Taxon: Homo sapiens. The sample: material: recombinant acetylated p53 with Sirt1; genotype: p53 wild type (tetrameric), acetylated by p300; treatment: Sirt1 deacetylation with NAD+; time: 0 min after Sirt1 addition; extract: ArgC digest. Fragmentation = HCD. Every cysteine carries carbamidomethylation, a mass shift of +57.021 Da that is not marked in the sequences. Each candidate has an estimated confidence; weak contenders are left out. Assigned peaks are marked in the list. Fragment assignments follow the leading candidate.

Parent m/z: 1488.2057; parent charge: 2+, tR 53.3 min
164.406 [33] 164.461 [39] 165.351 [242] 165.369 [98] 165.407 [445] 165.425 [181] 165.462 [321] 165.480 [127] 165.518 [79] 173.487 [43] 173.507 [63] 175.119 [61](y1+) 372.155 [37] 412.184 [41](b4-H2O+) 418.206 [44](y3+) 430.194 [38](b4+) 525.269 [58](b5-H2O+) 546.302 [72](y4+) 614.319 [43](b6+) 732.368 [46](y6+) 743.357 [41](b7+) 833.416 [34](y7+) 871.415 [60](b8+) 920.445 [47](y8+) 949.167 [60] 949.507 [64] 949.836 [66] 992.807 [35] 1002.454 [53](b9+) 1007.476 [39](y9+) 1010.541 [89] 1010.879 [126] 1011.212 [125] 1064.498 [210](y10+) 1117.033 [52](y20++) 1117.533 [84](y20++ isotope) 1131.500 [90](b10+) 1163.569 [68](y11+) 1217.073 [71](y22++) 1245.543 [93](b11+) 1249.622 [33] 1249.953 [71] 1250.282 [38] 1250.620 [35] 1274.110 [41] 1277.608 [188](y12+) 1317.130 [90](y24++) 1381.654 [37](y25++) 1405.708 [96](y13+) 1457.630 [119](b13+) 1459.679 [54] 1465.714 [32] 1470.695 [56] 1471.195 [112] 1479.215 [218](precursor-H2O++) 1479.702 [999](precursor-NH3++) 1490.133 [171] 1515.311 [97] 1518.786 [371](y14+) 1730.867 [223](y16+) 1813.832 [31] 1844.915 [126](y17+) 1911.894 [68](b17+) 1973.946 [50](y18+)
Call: NVESIAEQMENPDLKNVGSSTGEKNER
Match confidence: confident, 99%
PTMs: none
Molecular formula: C120H199N37O49S
Monoisotopic mass: 2974.3938 Da
Mass error: +1.0 ppm
Matched intensity: 56%
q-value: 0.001
Source protein: NAD-dependent protein deacetylase sirtuin-1 (SIRT1, Q96EB6)
Location: 587-613
Protein's organism: Homo sapiens